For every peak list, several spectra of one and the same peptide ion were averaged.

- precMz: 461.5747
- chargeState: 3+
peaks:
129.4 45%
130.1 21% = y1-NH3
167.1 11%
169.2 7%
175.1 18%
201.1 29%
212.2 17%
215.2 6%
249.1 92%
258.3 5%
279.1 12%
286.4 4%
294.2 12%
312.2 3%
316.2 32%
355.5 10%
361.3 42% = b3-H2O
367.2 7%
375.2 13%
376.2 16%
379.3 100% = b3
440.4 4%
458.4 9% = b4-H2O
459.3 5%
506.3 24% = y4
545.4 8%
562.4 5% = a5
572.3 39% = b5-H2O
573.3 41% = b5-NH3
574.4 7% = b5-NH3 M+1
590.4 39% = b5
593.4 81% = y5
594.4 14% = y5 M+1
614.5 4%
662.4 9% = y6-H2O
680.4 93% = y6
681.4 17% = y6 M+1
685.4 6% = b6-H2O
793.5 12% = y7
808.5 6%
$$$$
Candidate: QHLPNLSSDLMK
Match confidence: 90%
Chemical formula: C59H99N17O19S; Explained intensity: 60%; Residues whose order the peaks leave open: Q1-L3, P4-N5, D9-K12

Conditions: In terms of species, the sample is from Zea mays. Dissociation method: HCD. Fragment m/z values are accurate only to about 0.5.